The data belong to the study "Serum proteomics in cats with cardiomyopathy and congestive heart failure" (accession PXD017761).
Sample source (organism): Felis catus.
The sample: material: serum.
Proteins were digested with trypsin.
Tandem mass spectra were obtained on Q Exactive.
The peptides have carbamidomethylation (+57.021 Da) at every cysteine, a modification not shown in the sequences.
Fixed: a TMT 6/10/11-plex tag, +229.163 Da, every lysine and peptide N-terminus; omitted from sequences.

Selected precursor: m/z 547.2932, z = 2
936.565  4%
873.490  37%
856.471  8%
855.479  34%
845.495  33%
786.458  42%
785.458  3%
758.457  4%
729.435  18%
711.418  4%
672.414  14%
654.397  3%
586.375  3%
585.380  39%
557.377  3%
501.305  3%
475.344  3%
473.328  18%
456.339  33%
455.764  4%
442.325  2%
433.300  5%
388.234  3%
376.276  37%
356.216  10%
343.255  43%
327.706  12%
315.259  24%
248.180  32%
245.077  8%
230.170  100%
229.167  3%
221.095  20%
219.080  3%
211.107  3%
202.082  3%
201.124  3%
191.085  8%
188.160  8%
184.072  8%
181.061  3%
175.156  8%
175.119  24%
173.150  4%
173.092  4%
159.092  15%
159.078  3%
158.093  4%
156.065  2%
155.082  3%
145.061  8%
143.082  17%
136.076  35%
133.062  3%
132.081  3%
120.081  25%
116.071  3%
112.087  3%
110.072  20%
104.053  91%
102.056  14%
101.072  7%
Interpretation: ILESGGSMA [very strong, 99%]
Mods: only the fixed ones
Monoisotopic mass: 1092.5688 Da
Organism: Felis catus
Ion assignments:
936.565  4% = ?
873.490  37% = b7
856.471  8% = ?
855.479  34% = b7-H2O
845.495  33% = a7
786.458  42% = b6
785.458  3% = ?
758.457  4% = a6
729.435  18% = b5
711.418  4% = b5-H2O
672.414  14% = b4
654.397  3% = b4-H2O
586.375  3% = ?
585.380  39% = b3
557.377  3% = ?
501.305  3% = ?
475.344  3% = ?
473.328  18% = ?
456.339  33% = b2
455.764  4% = ?
442.325  2% = ?
433.300  5% = ?
388.234  3% = ?
376.276  37% = ?
356.216  10% = ?
343.255  43% = b1
327.706  12% = ?
315.259  24% = a1
248.180  32% = ?
245.077  8% = ?
230.170  100% = intact tag
229.167  3% = ?
221.095  20% = y2
219.080  3% = SM internal
211.107  3% = ?
202.082  3% = SGG internal
201.124  3% = ?
191.085  8% = SM-CO internal
188.160  8% = ?
184.072  8% = SGG-H2O internal
181.061  3% = ?
175.156  8% = ?
175.119  24% = ?
173.150  4% = ?
173.092  4% = ?
159.092  15% = ?
159.078  3% = ?
158.093  4% = ?
156.065  2% = ?
155.082  3% = ?
145.061  8% = SG internal
143.082  17% = ?
136.076  35% = ?
133.062  3% = ?
132.081  3% = ?
120.081  25% = ?
116.071  3% = ?
112.087  3% = ?
110.072  20% = ?
104.053  91% = Imm-M
102.056  14% = Imm-E
101.072  7% = ?